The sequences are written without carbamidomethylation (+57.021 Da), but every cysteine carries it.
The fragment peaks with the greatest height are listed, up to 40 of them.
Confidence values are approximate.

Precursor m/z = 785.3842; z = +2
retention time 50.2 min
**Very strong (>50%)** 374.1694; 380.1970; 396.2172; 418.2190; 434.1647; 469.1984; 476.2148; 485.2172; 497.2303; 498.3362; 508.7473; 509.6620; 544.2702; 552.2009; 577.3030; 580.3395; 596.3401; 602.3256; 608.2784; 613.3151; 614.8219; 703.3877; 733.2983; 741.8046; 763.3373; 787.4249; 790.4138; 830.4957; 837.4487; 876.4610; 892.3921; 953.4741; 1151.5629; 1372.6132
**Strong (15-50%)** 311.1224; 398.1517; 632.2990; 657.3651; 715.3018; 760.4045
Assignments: y_5 = 577.30 | y_7 +FI = 837.45 | y_11 = 1151.56 | b_5 = 476.21 | y_3-18 = 374.17 | b_8-18 = 715.30
Rank 1: SMSLGAADFIGKPFE (prob. 0.70)

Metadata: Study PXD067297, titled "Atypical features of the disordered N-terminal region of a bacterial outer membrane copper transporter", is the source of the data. The sample was prepared from Caulobacter vibrioides NA1000. Experimental condition: strain: NA1000; medium: PYE. Digestion enzyme: trypsin. Instrument for these spectra: timsTOF Pro.